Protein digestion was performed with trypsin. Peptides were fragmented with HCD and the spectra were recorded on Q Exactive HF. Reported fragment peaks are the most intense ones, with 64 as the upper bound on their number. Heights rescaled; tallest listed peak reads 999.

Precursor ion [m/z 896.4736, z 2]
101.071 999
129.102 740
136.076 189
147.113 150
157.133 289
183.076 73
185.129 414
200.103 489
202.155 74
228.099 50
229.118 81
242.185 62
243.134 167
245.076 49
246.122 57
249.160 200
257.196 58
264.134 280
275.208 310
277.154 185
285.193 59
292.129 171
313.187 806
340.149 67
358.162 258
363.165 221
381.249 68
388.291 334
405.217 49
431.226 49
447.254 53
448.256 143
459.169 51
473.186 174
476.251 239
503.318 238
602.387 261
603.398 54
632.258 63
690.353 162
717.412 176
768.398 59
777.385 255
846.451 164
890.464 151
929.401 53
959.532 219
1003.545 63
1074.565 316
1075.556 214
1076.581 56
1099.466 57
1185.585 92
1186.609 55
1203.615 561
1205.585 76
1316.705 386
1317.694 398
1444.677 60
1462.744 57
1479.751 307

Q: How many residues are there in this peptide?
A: Number of residues: 15.

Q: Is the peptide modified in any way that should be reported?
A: No, none.

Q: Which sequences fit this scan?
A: LAQYLEDLEDVDLKK
Confidence: 0.99
Competing matches: none close

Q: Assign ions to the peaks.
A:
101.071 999 imm(Q)
129.102 740 y1-18
136.076 189 imm(Y)
147.113 150 y1
157.133 289 a2
183.076 73 ?
185.129 414 b2
200.103 489 internal-AQ
202.155 74 ?
228.099 50 ?
229.118 81 internal-DL
242.185 62 internal-LK
243.134 167 internal-LE
245.076 49 internal-ED
246.122 57 ?
249.160 200 internal-YL-28
257.196 58 y2-18
264.134 280 internal-QY-28
275.208 310 y2
277.154 185 internal-YL
285.193 59 a3
292.129 171 internal-QY
313.187 806 b3
340.149 67 internal-LED-18
358.162 258 internal-LED
363.165 221 internal-AQY
381.249 68 ?
388.291 334 y3
405.217 49 ?
431.226 49 ?
447.254 53 ?
448.256 143 a4
459.169 51 internal-EDVD
473.186 174 internal-DLED
476.251 239 b4
503.318 238 y4
602.387 261 y5
603.398 54 ?
632.258 63 ?
690.353 162 ?
717.412 176 y6
768.398 59 ?
777.385 255 ?
846.451 164 y7
890.464 151 ?
929.401 53 ?
959.532 219 y8
1003.545 63 ?
1074.565 316 y9
1075.556 214 ?
1076.581 56 ?
1099.466 57 ?
1185.585 92 y10-18
1186.609 55 ?
1203.615 561 y10
1205.585 76 ?
1316.705 386 y11
1317.694 398 ?
1444.677 60 ?
1462.744 57 y12-17
1479.751 307 y12